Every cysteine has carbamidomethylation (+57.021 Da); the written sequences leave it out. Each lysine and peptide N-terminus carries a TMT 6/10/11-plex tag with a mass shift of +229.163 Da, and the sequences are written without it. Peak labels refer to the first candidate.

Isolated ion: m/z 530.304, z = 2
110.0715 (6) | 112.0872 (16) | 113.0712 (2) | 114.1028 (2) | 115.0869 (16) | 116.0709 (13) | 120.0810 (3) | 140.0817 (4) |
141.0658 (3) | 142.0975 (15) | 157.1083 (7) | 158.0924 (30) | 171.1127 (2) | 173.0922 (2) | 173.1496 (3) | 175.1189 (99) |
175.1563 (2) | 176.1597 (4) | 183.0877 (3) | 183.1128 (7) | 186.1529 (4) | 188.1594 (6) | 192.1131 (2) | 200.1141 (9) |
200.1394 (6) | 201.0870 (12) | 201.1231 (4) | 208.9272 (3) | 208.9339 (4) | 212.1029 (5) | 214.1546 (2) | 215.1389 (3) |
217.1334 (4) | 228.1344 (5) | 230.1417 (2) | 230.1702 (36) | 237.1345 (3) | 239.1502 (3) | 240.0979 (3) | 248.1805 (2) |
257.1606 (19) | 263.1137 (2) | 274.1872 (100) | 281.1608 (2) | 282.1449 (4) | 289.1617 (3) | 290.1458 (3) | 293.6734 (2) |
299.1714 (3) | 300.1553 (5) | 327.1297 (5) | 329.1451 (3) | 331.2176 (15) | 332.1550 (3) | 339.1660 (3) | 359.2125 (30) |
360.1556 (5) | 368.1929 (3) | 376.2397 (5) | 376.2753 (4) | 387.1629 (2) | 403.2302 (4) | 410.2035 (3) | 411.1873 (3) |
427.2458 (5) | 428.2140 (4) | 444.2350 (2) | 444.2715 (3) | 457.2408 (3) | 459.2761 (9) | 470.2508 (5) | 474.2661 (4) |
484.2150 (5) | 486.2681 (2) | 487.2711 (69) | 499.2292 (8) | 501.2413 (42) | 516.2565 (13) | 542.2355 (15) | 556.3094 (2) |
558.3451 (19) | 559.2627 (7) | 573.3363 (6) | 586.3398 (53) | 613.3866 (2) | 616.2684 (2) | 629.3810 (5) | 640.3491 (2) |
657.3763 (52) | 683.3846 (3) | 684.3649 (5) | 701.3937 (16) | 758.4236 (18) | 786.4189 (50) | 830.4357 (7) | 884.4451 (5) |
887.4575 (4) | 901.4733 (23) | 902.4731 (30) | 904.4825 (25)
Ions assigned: 112.0872 imm(R-17), 157.1083 y1-18, 158.0924 y1-17, 171.1127 int VA, 173.0922 int AE-28, 175.1189 y1, 200.1394 int QV-28, 201.0870 int AE, 228.1344 int QV, 230.1702 tag ion, 257.1606 y2-17, 274.1872 y2, 282.1449 int VAE-18, 299.1714 int QVA, 300.1553 int VAE, 331.2176 a1, 359.2125 b1, 403.2302 y3, 428.2140 int QVAE, 457.2408 y4-17, 459.2761 a2, 474.2661 y4, 487.2711 b2, 556.3094 y5-17, 558.3451 a3, 573.3363 y5, 586.3398 b3, 629.3810 a4, 640.3491 b4-17, 657.3763 b4, 683.3846 y6-18, 684.3649 y6-17, 701.3937 y6, 758.4236 a5, 786.4189 b5
Peptide call: EQVAEVR 0.99
Modified residues: only the fixed ones
Bond coverage: 6 of 6
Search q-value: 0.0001
Source protein: Apolipoprotein E (APOE, P02649)
Residues: 252-258
Measured neutral mass: 1058.593 Da
Order taken from the database: none

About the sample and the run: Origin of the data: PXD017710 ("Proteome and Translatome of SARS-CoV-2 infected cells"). The sample was sourced from Homo sapiens. Proteins were subjected to digestion with trypsin. Instrument used: Q Exactive HF. Fragmentation used: HCD.